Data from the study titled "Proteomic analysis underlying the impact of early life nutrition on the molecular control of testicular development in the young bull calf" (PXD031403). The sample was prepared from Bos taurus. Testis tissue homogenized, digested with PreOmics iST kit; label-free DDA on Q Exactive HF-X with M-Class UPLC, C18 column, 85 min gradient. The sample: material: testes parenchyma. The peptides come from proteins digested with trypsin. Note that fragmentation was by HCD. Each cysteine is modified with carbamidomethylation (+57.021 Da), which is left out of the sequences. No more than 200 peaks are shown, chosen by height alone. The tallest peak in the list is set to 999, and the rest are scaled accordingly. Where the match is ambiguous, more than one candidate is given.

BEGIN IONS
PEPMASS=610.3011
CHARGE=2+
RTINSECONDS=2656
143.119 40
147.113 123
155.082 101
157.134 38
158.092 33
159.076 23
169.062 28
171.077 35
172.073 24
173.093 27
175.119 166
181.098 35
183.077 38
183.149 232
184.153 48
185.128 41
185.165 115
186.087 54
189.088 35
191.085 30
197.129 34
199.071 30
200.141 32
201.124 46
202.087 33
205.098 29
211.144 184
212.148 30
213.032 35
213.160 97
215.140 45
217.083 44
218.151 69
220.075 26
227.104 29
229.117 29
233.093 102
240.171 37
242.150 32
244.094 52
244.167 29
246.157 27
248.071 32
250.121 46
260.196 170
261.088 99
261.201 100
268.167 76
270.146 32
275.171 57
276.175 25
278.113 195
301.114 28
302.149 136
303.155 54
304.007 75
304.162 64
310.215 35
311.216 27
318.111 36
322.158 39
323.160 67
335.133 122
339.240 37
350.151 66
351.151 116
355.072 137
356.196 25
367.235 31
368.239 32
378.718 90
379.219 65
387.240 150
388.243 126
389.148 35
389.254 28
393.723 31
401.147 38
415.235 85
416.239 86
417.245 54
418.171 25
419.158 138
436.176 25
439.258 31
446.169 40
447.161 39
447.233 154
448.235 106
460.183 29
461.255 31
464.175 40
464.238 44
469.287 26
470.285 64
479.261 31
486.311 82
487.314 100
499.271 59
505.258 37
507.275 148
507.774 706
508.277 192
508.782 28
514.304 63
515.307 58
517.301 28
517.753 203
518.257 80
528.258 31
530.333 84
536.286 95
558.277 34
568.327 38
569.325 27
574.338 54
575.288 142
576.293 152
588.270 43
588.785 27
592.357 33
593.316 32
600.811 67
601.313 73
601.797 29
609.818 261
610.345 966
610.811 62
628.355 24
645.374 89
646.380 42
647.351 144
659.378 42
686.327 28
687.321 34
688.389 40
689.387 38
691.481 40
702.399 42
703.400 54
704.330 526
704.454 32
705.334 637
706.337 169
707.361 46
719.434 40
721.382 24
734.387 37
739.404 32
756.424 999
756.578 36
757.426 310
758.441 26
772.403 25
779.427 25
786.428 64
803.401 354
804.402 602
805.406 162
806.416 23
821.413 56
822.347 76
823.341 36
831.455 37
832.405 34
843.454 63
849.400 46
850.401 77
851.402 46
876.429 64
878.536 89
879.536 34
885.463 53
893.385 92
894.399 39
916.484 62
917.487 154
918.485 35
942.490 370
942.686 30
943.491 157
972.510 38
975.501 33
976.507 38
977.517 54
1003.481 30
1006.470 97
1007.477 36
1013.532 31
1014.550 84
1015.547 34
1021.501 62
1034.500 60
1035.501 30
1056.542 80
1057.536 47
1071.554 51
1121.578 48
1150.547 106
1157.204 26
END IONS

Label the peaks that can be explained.
y1 (175.119) | y2 (304.162) | y4 (530.333) | y5 (659.378) | y6 (756.424) | y6++ (378.718) | y7 (885.463) | y8 (942.490) | y9 (1056.542) | b2 (278.113) | b3 (335.133) | b4 (464.175) | y1-NH3 (158.092) | y6-NH3 (739.404) | b2-NH3 (261.088) | b3-NH3 (318.111) | b4-H2O (446.169) | a2 (250.121) | precursor-NH3++ (601.797) | internal NGE (301.114) | y6++ 13C (379.219) | y6 13C (757.426) | y8 13C (943.491)

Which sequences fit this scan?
{"YNGEPELIER": 0.99}
Likely co-fragmented peptide: FGPLVEQGQSR, charge 2, m/z 609.32; its peaks: b2 (205.098) | b3 (302.149) | b4 (415.235) | y4 (447.233) | b5 (514.304) | y5 (575.288) | y6 (704.330) | y7 (803.401) | y8 (916.484) | y9 (1013.532)